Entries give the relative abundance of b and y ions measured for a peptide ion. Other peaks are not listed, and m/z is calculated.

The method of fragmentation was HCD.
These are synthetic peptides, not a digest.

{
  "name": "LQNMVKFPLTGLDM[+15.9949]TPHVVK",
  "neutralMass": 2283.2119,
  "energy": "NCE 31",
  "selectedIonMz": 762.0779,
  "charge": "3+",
  "peakList": [[147.113, 40.0, "y1+"], [173.128, 4.0, "y3++"], [242.150, 100.0, "b2+"], [246.181, 25.3, "y2+"], [345.250, 9.3, "y3+"], [356.193, 33.3, "b3+"], [414.226, 8.0, "y7++"], [482.309, 9.3, "y4+"], [487.233, 9.3, "b4+"], [579.361, 60.0, "y5+"], [586.302, 24.0, "b5+"], [680.409, 17.3, "y6+"], [712.384, 22.7, "y13++"], [827.444, 28.0, "y7+"], [849.966, 18.7, "y15++"], [861.465, 33.3, "b7+"], [899.500, 9.3, "y16++"], [942.471, 62.6, "y8+"], [965.020, 6.7, "y17++"], [1022.042, 26.7, "y18++"], [1055.555, 16.0, "y9+"], [1112.577, 37.3, "y10+"], [1213.625, 40.0, "y11+"], [1423.761, 25.3, "y13+"]]
}

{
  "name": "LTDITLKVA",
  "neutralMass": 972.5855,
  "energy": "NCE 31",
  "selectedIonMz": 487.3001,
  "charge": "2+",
  "peakList": [[189.123, 18.0, "y2+"], [215.139, 65.0, "b2+"], [317.218, 68.0, "y3+"], [330.166, 100.0, "b3+"], [430.302, 29.0, "y4+"], [443.250, 29.0, "b4+"], [531.350, 45.0, "y5+"], [544.298, 18.0, "b5+"], [644.434, 24.0, "y6+"], [759.461, 70.0, "y7+"], [860.509, 56.0, "y8+"]]
}

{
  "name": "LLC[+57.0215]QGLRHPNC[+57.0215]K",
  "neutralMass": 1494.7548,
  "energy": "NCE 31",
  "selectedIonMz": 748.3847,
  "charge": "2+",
  "peakList": [[147.113, 7.0, "y1+"], [227.175, 18.0, "b2+"], [307.143, 44.0, "y2+"], [387.206, 18.0, "b3+"], [421.186, 18.0, "y3+"], [518.239, 100.0, "y4+"], [555.285, 6.0, "y9++"], [572.286, 9.0, "b5+"], [595.317, 23.0, "b10++"], [635.301, 60.0, "y10++"], [655.298, 16.0, "y5+"], [675.332, 20.0, "b11++"], [691.843, 27.0, "y11++"], [811.399, 18.0, "y6+"], [841.471, 49.0, "b7+"], [924.483, 7.0, "y7+"], [978.530, 89.0, "b8+"], [981.505, 38.0, "y8+"], [1075.583, 3.0, "b9+"], [1109.563, 22.0, "y9+"], [1189.626, 15.0, "b10+"], [1269.594, 27.0, "y10+"]]
}

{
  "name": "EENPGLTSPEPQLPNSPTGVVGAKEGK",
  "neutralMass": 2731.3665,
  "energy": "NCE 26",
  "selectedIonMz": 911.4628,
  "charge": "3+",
  "peakList": [[204.134, 7.7, "y2+"], [259.092, 39.7, "b2+"], [333.177, 10.3, "y3+"], [373.135, 33.3, "b3+"], [461.272, 11.5, "y4+"], [521.798, 19.2, "y11++"], [527.210, 9.0, "b5+"], [532.309, 5.1, "y5+"], [589.330, 33.3, "y6+"], [622.336, 2.6, "y13++"], [640.294, 24.4, "b6+"], [670.862, 97.4, "y14++"], [688.399, 28.2, "y7+"], [727.404, 19.2, "y15++"], [741.341, 12.8, "b7+"], [791.433, 1.3, "y16++"], [828.373, 11.5, "b8+"], [839.960, 93.6, "y17++"], [844.489, 10.3, "y9+"], [904.481, 3.8, "y18++"], [945.536, 5.1, "y10+"], [953.007, 89.7, "y19++"], [996.523, 64.1, "y20++"], [1042.589, 38.5, "y11+"], [1047.047, 74.4, "y21++"], [1054.469, 6.4, "b10+"], [1103.589, 11.5, "y22++"], [1129.621, 12.8, "y12+"], [1132.100, 17.9, "y23++"], [1180.626, 100.0, "y24++"], [1237.648, 5.1, "y25++"], [1243.664, 6.4, "y13+"], [1279.580, 2.6, "b12+"], [1340.717, 82.0, "y14+"], [1392.664, 5.1, "b13+"], [1453.801, 7.7, "y15+"], [1678.912, 9.0, "y17+"], [1905.008, 2.6, "y19+"]]
}

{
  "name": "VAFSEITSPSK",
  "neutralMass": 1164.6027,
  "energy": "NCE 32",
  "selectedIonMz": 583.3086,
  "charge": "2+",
  "peakList": [[147.113, 13.0, "y1+"], [171.113, 72.0, "b2+"], [234.145, 6.0, "y2+"], [318.181, 10.0, "b3+"], [331.198, 62.0, "y3+"], [405.213, 2.0, "b4+"], [418.230, 38.0, "y4+"], [498.256, 7.0, "y9++"], [519.277, 49.0, "y5+"], [534.256, 2.0, "b5+"], [632.361, 42.0, "y6+"], [761.404, 44.0, "y7+"], [835.420, 2.0, "b8+"], [848.436, 100.0, "y8+"], [995.504, 94.0, "y9+"], [1066.542, 38.0, "y10+"]]
}

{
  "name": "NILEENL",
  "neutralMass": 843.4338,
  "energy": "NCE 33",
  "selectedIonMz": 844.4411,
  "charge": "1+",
  "peakList": [[132.102, 5.0, "y1+"], [228.134, 100.0, "b2+"], [246.145, 15.0, "y2+"], [341.218, 54.0, "b3+"], [375.187, 4.0, "y3+"], [470.261, 20.0, "b4+"], [504.230, 3.0, "y4+"], [599.304, 10.0, "b5+"]]
}

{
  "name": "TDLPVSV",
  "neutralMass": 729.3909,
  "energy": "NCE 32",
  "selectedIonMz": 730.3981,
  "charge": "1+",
  "peakList": [[205.118, 19.0, "y2+"], [217.082, 22.0, "b2+"], [304.187, 7.0, "y3+"], [330.166, 24.0, "b3+"], [401.239, 100.0, "y4+"], [427.219, 30.0, "b4+"], [514.324, 9.0, "y5+"], [526.287, 8.0, "b5+"], [613.319, 2.0, "b6+"]]
}

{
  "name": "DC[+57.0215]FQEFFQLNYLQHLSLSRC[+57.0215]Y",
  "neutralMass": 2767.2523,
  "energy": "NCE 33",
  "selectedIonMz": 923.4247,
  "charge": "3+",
  "peakList": [[182.081, 5.0, "y1+"], [276.065, 100.0, "b2+"], [342.112, 5.0, "y2+"], [423.133, 19.0, "b3+"], [498.213, 6.0, "y3+"], [518.256, 8.0, "y8++"], [551.192, 9.0, "b4+"], [582.285, 2.0, "y9++"], [585.245, 19.0, "y4+"], [638.827, 5.0, "y10++"], [680.234, 12.0, "b5+"], [698.329, 10.0, "y5+"], [720.359, 7.0, "y11++"], [777.380, 13.0, "y12++"], [785.361, 40.0, "y6+"], [827.303, 3.0, "b6+"], [833.922, 16.0, "y13++"], [897.951, 8.0, "y14++"], [898.445, 33.0, "y7+"], [971.486, 17.0, "y15++"], [1035.504, 26.0, "y8+"], [1045.020, 17.0, "y16++"], [1092.515, 2.0, "b17++"], [1109.541, 10.0, "y17++"], [1163.563, 18.0, "y9+"], [1173.570, 4.0, "y18++"], [1247.105, 3.0, "y19++"], [1276.647, 9.0, "y10+"], [1439.710, 3.0, "y11+"]]
}

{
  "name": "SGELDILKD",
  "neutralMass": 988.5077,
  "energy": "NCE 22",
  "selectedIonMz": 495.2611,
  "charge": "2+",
  "peakList": [[134.045, 19.2, "y1+"], [145.061, 30.8, "b2+"], [262.140, 69.2, "y2+"], [274.103, 76.9, "b3+"], [375.224, 34.6, "y3+"], [387.187, 30.8, "b4+"], [423.234, 11.5, "y7++"], [428.742, 23.1, "b8++"], [451.745, 3.8, "y8++"], [488.308, 15.4, "y4+"], [502.214, 19.2, "b5+"], [603.335, 80.8, "y5+"], [615.298, 34.6, "b6+"], [716.419, 100.0, "y6+"], [728.383, 65.4, "b7+"], [845.461, 42.3, "y7+"], [856.477, 11.5, "b8+"], [902.483, 19.2, "y8+"]]
}

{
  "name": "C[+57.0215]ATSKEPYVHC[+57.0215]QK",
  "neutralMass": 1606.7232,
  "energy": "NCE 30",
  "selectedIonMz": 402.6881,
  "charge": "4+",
  "peakList": [[147.113, 17.0, "y1+"], [232.075, 28.0, "b2+"], [274.628, 3.0, "b5++"], [275.171, 3.0, "y2+"], [286.634, 26.0, "y4++"], [311.153, 28.0, "y7+++"], [333.123, 21.0, "b3+"], [336.168, 23.0, "y5++"], [339.150, 5.0, "b6++"], [387.676, 3.0, "b7++"], [396.866, 9.0, "y9+++"], [417.700, 24.0, "y6++"], [425.877, 13.0, "y10+++"], [435.202, 58.0, "y3+"], [459.559, 24.0, "y11+++"], [466.226, 100.0, "y7++"], [483.238, 12.0, "y12+++"], [530.748, 10.0, "y8++"], [572.261, 91.0, "y4+"], [594.795, 8.0, "y9++"], [638.311, 11.0, "y10++"], [671.329, 56.0, "y5+"], [834.393, 35.0, "y6+"], [931.445, 20.0, "y7+"], [1060.488, 3.0, "y8+"]]
}

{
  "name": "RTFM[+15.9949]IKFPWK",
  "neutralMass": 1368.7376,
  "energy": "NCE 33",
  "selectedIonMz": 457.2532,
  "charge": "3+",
  "peakList": [[147.113, 64.0, "y1+"], [258.156, 11.0, "b2+"], [276.634, 13.0, "b4++"], [333.192, 38.0, "y2+"], [405.224, 85.0, "b3+"], [430.245, 100.0, "y3+"], [470.757, 37.0, "b7++"], [519.284, 19.0, "b8++"], [552.260, 36.0, "b4+"], [577.313, 56.0, "y4+"], [665.344, 40.0, "b5+"], [705.408, 18.0, "y5+"], [793.439, 16.0, "b6+"], [940.507, 20.0, "b7+"]]
}

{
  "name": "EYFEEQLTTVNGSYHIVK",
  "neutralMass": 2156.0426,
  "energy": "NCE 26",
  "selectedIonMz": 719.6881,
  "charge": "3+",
  "peakList": [[147.113, 16.0, "y1+"], [246.181, 18.0, "y2+"], [293.113, 49.0, "b2+"], [359.265, 8.0, "y3+"], [402.224, 6.0, "y7++"], [440.182, 8.0, "b3+"], [459.246, 19.0, "y8++"], [496.324, 13.0, "y4+"], [508.780, 14.0, "y9++"], [559.304, 21.0, "y10++"], [569.224, 5.0, "b4+"], [609.828, 41.0, "y11++"], [659.388, 9.0, "y5+"], [666.370, 38.0, "y12++"], [698.267, 3.0, "b5+"], [730.399, 39.0, "y13++"], [746.420, 12.0, "y6+"], [794.920, 73.0, "y14++"], [803.441, 47.0, "y7+"], [826.325, 8.0, "b6+"], [859.441, 66.0, "y15++"], [917.484, 100.0, "y8+"], [932.976, 86.0, "y16++"], [939.409, 7.0, "b7+"], [1014.507, 3.0, "y17++"], [1016.552, 34.0, "y9+"], [1040.457, 1.0, "b8+"], [1117.600, 40.0, "y10+"], [1218.648, 44.0, "y11+"], [1331.732, 12.0, "y12+"]]
}